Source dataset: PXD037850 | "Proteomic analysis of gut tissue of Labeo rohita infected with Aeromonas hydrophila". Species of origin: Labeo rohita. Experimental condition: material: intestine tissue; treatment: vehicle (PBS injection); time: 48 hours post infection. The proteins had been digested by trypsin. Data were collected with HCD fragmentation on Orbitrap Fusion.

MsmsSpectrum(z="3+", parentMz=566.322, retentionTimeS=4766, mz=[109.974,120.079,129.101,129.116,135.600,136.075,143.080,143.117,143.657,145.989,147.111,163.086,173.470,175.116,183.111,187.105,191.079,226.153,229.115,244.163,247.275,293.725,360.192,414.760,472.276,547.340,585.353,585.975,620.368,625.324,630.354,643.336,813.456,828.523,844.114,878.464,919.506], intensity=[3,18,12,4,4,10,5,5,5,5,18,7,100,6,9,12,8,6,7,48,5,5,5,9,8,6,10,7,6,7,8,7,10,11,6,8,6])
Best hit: EKGQSLLQDLILDPK (0.90)
Elemental formula: C75H129N19O25 | Monoisotopic mass: 1695.9407 Da | Explained intensity: 30% | Cleavages seen: 6 of 14 | Neutral mass: 1695.944 Da
Matched peaks: 129.101 is y1-H2O | 147.111 is y1 | 226.153 is y2-H2O | 244.163 is y2 | 472.276 is y4 | 585.353 is y5 | 625.324 is b6-H2O | 643.336 is b6 | 813.456 is y7